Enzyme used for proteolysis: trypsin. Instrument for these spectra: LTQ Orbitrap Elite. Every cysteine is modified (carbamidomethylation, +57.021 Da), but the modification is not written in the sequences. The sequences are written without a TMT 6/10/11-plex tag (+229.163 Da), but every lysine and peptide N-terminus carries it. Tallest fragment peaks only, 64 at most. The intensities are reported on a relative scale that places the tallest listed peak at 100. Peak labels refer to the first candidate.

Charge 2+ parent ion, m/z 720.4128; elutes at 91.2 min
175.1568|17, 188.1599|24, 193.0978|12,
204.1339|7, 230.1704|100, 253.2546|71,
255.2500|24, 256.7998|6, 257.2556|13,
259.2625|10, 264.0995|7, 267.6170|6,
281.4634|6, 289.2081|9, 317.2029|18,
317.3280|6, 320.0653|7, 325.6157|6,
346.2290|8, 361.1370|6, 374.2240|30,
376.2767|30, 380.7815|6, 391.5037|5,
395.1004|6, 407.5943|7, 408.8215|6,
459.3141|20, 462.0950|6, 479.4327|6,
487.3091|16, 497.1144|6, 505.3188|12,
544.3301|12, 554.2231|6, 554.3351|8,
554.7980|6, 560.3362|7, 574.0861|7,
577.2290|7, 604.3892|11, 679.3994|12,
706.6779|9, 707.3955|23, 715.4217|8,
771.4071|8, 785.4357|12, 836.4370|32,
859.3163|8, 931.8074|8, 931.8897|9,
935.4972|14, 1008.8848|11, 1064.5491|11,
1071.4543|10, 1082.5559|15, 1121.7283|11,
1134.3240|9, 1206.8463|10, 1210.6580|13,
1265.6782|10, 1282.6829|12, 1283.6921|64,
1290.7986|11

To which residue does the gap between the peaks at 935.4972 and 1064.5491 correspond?
Gap 129.0519: glutamate (E), residue mass 129.0426.

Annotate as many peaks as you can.
y1 (376.2767) | y2 (505.3188) | y3 (604.3892) | b1 (317.2029) | b2 (374.2240) | b3 (487.3091) | b4 (544.3301) | b5 (707.3955) | b6 (836.4370) | b7 (935.4972) | b8 (1064.5491) | y4-18 (715.4217) | a1 (289.2081) | a2 (346.2290) | a3 (459.3141) | a5 (679.3994) | intact tag (230.1704)

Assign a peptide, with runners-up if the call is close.
SGLGYEVEK
Chance of being right: 99%

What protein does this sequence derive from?
Transgelin-like protein-2 (A0A0K0YB45), residues 10 to 18; the same sequence is also encoded elsewhere (other genes: 2).

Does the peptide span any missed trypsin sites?
None were missed.